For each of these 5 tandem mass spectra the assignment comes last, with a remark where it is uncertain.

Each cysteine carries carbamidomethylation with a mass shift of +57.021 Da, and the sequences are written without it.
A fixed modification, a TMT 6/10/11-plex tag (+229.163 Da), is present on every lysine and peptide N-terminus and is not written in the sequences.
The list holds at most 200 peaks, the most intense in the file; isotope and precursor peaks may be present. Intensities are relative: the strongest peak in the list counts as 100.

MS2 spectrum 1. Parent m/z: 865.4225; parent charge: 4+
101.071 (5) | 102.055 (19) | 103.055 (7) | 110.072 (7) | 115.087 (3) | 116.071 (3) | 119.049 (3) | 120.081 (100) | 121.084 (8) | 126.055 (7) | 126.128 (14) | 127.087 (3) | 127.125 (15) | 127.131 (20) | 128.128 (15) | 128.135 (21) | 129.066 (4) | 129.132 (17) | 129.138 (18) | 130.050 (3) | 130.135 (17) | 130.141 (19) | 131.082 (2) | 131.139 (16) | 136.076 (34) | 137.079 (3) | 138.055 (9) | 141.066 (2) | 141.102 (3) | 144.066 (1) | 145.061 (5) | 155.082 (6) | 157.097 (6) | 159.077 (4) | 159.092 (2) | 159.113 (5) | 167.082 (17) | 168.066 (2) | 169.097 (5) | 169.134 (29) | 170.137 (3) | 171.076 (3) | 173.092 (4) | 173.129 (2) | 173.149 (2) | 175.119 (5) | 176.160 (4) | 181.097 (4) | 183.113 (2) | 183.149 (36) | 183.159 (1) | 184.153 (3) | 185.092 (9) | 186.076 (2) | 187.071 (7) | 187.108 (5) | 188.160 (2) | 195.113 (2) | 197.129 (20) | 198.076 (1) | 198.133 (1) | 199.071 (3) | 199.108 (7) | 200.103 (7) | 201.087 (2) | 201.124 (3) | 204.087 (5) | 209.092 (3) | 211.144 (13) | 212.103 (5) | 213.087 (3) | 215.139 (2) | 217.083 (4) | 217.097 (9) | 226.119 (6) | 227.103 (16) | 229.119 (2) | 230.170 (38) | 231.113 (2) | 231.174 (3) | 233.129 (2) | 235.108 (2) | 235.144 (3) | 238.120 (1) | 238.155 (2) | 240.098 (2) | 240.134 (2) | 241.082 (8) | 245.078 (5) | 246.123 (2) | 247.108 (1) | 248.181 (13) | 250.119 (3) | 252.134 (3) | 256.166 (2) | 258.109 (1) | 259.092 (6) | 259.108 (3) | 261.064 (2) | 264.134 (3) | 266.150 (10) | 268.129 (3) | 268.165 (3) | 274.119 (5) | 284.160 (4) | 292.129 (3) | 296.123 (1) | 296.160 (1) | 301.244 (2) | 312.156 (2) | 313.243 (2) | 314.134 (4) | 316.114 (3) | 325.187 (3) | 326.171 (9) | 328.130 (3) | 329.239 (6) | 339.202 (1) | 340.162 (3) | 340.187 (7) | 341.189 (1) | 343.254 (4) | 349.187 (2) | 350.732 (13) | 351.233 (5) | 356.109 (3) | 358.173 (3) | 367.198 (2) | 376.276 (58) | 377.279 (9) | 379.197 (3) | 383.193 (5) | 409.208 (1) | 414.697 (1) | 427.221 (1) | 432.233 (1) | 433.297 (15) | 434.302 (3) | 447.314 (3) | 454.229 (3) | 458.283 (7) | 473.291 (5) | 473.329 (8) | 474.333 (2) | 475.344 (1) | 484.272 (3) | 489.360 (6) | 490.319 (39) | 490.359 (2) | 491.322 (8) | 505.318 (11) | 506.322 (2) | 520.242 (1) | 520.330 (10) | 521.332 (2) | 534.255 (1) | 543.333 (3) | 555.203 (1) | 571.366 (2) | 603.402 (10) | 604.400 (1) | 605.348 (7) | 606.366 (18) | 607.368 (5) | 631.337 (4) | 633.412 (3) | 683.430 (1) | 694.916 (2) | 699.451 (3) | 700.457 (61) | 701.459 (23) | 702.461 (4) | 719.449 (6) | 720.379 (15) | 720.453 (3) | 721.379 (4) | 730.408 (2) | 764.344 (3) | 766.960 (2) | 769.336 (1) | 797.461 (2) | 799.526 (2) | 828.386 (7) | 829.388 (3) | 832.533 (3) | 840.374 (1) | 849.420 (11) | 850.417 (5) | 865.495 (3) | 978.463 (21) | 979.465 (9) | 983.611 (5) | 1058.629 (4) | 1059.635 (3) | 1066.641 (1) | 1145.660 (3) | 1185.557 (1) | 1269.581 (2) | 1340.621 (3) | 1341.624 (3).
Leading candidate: no confident match

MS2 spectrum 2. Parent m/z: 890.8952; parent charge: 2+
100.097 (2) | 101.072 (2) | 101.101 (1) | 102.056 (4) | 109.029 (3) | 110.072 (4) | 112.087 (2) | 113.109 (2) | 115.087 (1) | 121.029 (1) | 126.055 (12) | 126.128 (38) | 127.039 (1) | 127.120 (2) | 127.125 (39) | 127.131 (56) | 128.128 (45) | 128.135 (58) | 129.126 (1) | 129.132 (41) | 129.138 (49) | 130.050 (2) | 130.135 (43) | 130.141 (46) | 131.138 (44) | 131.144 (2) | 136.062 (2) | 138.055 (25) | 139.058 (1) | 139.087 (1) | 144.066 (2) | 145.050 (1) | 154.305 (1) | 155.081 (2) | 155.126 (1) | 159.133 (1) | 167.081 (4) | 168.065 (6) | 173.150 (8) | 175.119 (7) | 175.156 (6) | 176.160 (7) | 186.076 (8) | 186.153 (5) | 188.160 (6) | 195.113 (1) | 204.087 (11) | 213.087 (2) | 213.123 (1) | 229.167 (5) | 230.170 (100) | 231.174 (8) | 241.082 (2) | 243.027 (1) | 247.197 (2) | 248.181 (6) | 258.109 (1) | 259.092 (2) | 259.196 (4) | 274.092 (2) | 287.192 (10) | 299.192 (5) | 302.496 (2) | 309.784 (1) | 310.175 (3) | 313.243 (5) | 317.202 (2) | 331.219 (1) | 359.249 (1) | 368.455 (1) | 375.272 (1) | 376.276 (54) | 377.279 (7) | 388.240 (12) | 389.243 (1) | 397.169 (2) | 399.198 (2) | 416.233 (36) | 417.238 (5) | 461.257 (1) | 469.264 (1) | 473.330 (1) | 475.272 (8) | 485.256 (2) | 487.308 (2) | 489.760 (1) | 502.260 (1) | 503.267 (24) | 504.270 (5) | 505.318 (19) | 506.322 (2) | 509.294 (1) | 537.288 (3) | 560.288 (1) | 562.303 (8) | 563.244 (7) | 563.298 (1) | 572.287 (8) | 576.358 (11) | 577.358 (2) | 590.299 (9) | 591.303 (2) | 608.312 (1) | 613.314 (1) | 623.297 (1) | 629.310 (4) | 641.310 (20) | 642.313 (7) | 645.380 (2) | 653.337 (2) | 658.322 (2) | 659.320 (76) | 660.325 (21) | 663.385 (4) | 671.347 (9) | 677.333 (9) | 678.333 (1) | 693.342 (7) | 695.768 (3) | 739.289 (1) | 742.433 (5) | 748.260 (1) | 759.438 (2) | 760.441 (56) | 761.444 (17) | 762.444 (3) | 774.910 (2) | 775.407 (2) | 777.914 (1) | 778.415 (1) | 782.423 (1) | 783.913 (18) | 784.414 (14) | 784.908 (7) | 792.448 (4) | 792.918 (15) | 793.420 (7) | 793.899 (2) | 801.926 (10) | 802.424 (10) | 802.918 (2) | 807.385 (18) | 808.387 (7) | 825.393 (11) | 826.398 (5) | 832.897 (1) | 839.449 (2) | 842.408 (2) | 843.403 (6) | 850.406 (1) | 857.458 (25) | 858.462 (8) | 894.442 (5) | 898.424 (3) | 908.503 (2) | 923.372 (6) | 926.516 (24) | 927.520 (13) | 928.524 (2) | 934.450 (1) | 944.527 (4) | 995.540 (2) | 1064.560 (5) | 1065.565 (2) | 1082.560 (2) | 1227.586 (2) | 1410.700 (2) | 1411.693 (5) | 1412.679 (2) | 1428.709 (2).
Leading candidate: GESSS[Phospho]PS[Phospho]PSAEK
P(correct): 95%
Modifications: phosphorylation on S5 and phosphorylation on S7; Share of listed intensity explained: 68%; Taxon: Homo sapiens; Order not shown by the fragments: S5-S7
Matched peaks: 102.056 [immonium E], 126.128 [reporter], 127.120 [reporter], 127.125 [reporter], 127.131 [reporter], 128.128 [reporter], 128.135 [reporter], 129.126 [reporter], 129.132 [reporter], 129.138 [reporter], 130.135 [reporter], 130.141 [reporter], 131.138 [reporter], 131.144 [reporter], 230.170 [intact tag], 231.174 [intact tag M+1], 259.196 [a1], 287.192 [b1], 359.249 [y1-NH3], 376.276 [y1], 377.279 [y1 M+1], 388.240 [a2], 389.243 [a2 M+1], 416.233 [b2], 417.238 [b2 M+1], 475.272 [a3], 485.256 [b3-H2O], 487.308 [y2-H2O], 503.267 [b3], 504.270 [b3 M+1], 505.318 [y2], 506.322 [y2 M+1], 562.303 [a4], 563.298 [a4 M+1], 572.287 [b4-H2O], 576.358 [y3], 577.358 [y3 M+1], 590.299 [b4], 591.303 [b4 M+1], 645.380 [y4-H2O], 659.320 [b5-H3PO4], 660.325 [b5-H3PO4 M+1], 663.385 [y4], 739.289 [b5-H2O], 742.433 [y5-H2O], 760.441 [y5], 761.444 [y5 M+1], 762.444 [y5 M+2], 923.372 [b7-H3PO4], 926.516 [y7-H3PO4], 927.520 [y7-H3PO4 M+1], 928.524 [y7-H3PO4 M+2]

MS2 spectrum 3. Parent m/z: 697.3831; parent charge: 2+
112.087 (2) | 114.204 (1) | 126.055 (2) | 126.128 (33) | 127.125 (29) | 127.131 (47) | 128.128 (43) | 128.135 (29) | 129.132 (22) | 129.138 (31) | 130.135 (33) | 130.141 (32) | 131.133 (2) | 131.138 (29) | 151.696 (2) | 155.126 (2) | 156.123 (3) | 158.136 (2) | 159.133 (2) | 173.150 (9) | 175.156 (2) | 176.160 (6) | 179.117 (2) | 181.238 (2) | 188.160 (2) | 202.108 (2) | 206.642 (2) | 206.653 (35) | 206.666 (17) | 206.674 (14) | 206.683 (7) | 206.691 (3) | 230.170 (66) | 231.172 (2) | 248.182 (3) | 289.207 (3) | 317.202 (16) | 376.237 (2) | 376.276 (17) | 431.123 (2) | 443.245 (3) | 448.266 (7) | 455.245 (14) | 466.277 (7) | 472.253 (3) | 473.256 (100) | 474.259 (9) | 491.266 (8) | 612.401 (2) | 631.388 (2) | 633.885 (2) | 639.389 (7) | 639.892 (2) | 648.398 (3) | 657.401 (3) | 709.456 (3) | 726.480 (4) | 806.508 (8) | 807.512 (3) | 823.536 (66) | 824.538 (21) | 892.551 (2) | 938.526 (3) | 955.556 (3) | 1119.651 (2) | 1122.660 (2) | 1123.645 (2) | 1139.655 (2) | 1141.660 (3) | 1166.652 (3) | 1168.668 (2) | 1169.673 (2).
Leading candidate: unidentified

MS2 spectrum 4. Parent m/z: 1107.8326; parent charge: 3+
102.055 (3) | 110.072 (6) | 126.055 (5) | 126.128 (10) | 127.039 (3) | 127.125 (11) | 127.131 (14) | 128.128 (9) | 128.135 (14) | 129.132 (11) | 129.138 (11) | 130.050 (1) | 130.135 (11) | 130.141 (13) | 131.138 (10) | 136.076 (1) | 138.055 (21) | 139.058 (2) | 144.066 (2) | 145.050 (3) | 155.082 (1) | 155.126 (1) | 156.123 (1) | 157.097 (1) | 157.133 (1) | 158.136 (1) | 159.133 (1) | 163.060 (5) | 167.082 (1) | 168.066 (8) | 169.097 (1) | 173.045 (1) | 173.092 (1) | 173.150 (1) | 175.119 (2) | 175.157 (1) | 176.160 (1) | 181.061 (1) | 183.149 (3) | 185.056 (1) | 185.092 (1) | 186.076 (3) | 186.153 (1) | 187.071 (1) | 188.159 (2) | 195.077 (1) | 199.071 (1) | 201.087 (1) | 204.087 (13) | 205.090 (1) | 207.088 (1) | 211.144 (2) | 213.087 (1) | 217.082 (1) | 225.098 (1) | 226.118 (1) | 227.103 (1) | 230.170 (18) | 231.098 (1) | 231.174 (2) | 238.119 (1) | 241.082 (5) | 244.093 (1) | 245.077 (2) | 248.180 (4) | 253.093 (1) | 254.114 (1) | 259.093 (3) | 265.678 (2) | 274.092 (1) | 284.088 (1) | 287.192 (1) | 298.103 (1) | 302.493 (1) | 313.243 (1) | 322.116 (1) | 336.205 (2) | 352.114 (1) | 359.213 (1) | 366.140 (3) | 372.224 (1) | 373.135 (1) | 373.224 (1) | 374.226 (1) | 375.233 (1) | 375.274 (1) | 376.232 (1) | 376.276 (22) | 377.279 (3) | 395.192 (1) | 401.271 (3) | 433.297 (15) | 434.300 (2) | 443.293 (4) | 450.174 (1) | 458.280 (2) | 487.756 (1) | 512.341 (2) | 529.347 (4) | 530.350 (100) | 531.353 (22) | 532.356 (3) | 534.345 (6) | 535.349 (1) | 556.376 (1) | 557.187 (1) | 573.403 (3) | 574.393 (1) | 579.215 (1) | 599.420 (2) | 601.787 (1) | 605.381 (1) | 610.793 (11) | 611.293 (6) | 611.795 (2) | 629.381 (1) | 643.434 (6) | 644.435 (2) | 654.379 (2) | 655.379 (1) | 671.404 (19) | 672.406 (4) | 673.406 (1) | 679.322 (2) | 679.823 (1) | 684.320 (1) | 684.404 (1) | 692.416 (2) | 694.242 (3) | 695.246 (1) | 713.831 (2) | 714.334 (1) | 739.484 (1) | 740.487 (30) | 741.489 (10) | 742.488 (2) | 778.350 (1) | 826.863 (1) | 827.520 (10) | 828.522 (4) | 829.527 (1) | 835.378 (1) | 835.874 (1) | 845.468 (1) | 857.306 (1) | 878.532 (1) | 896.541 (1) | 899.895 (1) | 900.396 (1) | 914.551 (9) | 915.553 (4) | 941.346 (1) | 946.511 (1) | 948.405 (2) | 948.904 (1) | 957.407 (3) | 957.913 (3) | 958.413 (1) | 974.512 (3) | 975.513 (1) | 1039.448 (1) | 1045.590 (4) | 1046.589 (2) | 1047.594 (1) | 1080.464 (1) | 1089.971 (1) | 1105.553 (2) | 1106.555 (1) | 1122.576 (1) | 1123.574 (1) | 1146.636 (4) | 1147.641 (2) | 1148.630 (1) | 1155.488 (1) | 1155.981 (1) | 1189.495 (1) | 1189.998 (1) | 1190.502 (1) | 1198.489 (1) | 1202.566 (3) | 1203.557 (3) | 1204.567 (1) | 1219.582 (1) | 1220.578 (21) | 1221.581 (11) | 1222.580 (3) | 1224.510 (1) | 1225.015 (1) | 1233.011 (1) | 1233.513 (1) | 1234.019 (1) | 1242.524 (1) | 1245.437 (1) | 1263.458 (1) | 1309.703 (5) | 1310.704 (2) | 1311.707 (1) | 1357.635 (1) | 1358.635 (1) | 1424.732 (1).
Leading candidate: GRLDSSEMDHS[Phospho]ENEDYTMSSPLPGK picked at isotope +1
P(correct): 99%
Modifications: phosphorylation on S11; Share of listed intensity explained: 76%; Taxon: Homo sapiens; Order not shown by the fragments: S11-E14
Matched peaks: 102.055 [immonium E], 110.072 [immonium H], 126.128 [reporter], 127.125 [reporter], 127.131 [reporter], 128.128 [reporter], 128.135 [reporter], 129.132 [reporter], 129.138 [reporter], 130.135 [reporter], 130.141 [reporter], 131.138 [reporter], 136.076 [immonium Y], 155.082 [internal PG], 157.097 [internal SP-CO], 167.082 [internal SP-H2O], 183.149 [internal PL-CO], 185.092 [internal SP], 199.071 [internal SE-H2O], 211.144 [internal PL], 217.082 [internal SE], 225.098 [internal DH-CO], 230.170 [intact tag], 231.174 [intact tag M+1], 244.093 [internal EN], 245.077 [internal ED], 253.093 [internal DH], 265.678 [y3++], 287.192 [b1], 336.205 [b4++], 373.135 [internal ENE], 376.276 [y1], 377.279 [y1 M+1], 433.297 [y2], 434.300 [y2 M+1], 443.293 [b2], 487.756 [b7++], 512.341 [y3-H2O], 530.350 [y3], 531.353 [y3 M+1], 532.356 [y3 M+2], 556.376 [b3], 601.787 [b9-H2O++], 610.793 [b9++], 611.293 [b9++ M+1], 611.795 [b9++ M+2], 643.434 [y4], 644.435 [y4 M+1], 654.379 [b4-NH3], 655.379 [b4-NH3 M+1], 671.404 [b4], 672.406 [b4 M+1], 673.406 [b4 M+2], 679.322 [b10++], 679.823 [b10++ M+1], 713.831 [b11-H3PO4++], 714.334 [b11-H3PO4++ M+1], 740.487 [y5], 741.489 [y5 M+1], 742.488 [y5 M+2], 778.350 [b12-H3PO4++], 827.520 [y6], 828.522 [y6 M+1], 829.527 [y6 M+2], 835.378 [b13-H3PO4++], 835.874 [b13-H3PO4++ M+1], 845.468 [b6], 896.541 [y7-H2O], 899.895 [b14-H3PO4++], 900.396 [b14-H3PO4++ M+1], 914.551 [y7], 915.553 [y7 M+1], 946.511 [a7], 957.407 [b15-H3PO4++], 957.913 [b15-H3PO4++ M+1], 958.413 [b15-H3PO4++ M+2], 974.512 [b7], 975.513 [b7 M+1], 1045.590 [y8], 1046.589 [y8 M+1], 1047.594 [y8 M+2], 1105.553 [b8], 1106.555 [b8 M+1], 1146.636 [y9], 1147.641 [y9 M+1], 1148.630 [y9 M+2], 1202.566 [b9-H2O], 1203.557 [b9-H2O M+1], 1204.567 [b9-H2O M+2], 1220.578 [b9], 1221.581 [b9 M+1], 1222.580 [b9 M+2], 1309.703 [y10], 1310.704 [y10 M+1], 1311.707 [y10 M+2], 1357.635 [b10], 1358.635 [b10 M+1], 1424.732 [y11]

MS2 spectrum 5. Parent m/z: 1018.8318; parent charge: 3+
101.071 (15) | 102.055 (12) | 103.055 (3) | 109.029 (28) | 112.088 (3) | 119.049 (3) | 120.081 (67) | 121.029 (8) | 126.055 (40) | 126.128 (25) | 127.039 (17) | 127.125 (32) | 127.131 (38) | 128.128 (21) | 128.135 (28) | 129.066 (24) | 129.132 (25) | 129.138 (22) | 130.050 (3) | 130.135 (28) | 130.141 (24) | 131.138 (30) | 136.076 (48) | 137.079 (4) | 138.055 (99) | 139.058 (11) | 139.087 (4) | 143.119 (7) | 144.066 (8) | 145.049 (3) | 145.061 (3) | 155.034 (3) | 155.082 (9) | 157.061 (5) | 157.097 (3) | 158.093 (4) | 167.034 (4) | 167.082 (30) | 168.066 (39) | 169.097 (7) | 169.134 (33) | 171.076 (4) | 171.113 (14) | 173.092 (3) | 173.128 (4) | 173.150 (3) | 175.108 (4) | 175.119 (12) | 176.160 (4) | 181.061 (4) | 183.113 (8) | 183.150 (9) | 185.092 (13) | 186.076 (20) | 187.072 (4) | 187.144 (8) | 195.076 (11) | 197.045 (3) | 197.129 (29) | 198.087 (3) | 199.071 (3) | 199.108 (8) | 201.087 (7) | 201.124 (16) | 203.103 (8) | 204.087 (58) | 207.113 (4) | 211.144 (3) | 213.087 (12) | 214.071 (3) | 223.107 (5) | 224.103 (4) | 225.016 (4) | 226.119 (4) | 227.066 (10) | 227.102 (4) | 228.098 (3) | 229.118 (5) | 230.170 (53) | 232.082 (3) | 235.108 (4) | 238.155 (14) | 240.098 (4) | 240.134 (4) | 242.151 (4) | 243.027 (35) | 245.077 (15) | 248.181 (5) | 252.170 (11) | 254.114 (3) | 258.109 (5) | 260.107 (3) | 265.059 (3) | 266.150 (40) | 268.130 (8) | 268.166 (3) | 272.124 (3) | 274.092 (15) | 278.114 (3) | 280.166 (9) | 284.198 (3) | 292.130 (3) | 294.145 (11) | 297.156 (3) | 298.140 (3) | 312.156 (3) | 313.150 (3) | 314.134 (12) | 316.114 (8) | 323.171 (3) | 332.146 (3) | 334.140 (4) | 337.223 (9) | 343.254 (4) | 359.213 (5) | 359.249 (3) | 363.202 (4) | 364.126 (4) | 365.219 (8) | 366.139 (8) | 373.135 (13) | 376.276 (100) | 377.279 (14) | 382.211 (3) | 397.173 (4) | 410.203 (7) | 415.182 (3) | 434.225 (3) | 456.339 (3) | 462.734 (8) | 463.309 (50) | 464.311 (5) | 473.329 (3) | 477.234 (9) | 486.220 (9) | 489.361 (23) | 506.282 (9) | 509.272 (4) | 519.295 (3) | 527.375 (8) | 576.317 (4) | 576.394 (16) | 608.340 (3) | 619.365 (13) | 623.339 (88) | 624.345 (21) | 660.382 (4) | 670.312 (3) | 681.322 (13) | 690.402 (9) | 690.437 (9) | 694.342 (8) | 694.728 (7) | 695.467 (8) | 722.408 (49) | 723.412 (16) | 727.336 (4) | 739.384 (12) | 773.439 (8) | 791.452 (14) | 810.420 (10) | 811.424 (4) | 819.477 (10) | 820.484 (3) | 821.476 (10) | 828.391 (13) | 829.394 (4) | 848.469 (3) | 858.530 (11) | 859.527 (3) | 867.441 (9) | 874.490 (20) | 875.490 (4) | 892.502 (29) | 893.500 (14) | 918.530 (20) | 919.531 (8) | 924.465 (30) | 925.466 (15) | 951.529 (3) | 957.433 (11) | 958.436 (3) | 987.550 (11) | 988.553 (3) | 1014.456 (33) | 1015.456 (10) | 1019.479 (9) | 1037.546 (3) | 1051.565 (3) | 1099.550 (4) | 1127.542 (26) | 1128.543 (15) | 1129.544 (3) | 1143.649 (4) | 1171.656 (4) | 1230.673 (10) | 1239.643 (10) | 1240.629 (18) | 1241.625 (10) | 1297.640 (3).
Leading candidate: no peptide assigned

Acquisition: Sample origin: Homo sapiens. Mass spectrometer: Q Exactive.